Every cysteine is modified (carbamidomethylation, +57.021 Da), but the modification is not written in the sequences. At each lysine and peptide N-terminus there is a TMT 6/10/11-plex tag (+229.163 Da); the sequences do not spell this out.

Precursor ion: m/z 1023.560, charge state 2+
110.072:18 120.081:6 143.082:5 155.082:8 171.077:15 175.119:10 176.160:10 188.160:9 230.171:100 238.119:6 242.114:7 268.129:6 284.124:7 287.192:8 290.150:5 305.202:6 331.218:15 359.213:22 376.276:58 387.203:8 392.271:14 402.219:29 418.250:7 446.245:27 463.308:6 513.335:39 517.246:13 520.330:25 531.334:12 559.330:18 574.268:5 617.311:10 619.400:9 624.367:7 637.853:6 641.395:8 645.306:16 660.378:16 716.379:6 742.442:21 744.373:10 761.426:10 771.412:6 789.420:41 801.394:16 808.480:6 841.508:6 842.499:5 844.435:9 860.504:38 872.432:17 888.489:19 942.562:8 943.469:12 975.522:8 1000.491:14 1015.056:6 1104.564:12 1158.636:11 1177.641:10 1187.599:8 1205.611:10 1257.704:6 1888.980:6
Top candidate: ESLTEVSETVTQHK (0.99)
Formula: C82[13C]8H150N20[15N]2O31
Calculated monoisotopic mass: 2045.1046 Da
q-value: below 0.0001
Protein: Reticulon-4 (Rtn4, Q99P72)
Residues: 747-760
Protein's organism: Mus musculus
Measured neutral mass: 2045.105 Da
Ions assigned:
110.072 18 imm H
120.081 6 unassigned
143.082 5 unassigned
155.082 8 unassigned
171.077 15 unassigned
175.119 10 unassigned
176.160 10 unassigned
188.160 9 unassigned
230.171 100 intact tag
238.119 6 unassigned
242.114 7 unassigned
268.129 6 unassigned
284.124 7 unassigned
287.192 8 unassigned
290.150 5 unassigned
305.202 6 unassigned
331.218 15 a(1)+
359.213 22 b(1)+
376.276 58 y(1)+
387.203 8 unassigned
392.271 14 unassigned
402.219 29 unassigned
418.250 7 a(2)+
446.245 27 b(2)+
463.308 6 unassigned
513.335 39 y(2)+
517.246 13 unassigned
520.330 25 unassigned
531.334 12 a(3)+
559.330 18 b(3)+
574.268 5 unassigned
617.311 10 unassigned
619.400 9 unassigned
624.367 7 y(3)-NH3+
637.853 6 unassigned
641.395 8 y(3)+
645.306 16 unassigned
660.378 16 b(4)+
716.379 6 unassigned
742.442 21 y(4)+
744.373 10 unassigned
761.426 10 a(5)+
771.412 6 b(5)-H2O+
789.420 41 b(5)+
801.394 16 unassigned
808.480 6 unassigned
841.508 6 y(5)+
842.499 5 unassigned
844.435 9 unassigned
860.504 38 unassigned
872.432 17 unassigned
888.489 19 b(6)+
942.562 8 y(6)+
943.469 12 unassigned
975.522 8 b(7)+
1000.491 14 unassigned
1015.056 6 prec-NH3++
1104.564 12 b(8)+
1158.636 11 y(8)+
1177.641 10 unassigned
1187.599 8 b(9)-H2O+
1205.611 10 b(9)+
1257.704 6 y(9)+
1888.980 6 unassigned

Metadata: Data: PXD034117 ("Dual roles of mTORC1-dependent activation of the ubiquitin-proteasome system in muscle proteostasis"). The specimen is from Mus musculus. Sample conditions: material: skeletal muscle. The digesting enzyme was trypsin. What were the spectra measured on? Q Exactive HF.